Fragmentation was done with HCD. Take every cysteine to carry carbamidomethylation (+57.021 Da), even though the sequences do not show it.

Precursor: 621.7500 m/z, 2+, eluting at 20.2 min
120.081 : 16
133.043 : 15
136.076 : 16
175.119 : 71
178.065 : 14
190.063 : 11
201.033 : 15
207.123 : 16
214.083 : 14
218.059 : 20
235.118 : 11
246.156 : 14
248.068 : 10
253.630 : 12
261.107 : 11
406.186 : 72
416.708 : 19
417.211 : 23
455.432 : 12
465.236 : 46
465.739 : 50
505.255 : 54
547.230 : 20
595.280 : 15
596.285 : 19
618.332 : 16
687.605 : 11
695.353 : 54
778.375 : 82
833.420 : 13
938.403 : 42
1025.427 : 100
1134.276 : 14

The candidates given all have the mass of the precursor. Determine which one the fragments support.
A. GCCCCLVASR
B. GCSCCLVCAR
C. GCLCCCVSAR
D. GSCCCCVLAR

B

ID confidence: 0.90
What each peak is: 133.043 imm(C(cam)); 175.119 y1; 190.063 a2; 218.059 b2; 246.156 y2; 248.068 internal CS; 406.186 y3; 505.255 y4; 618.332 y5; 778.375 y6; 938.403 y7; 1025.427 y8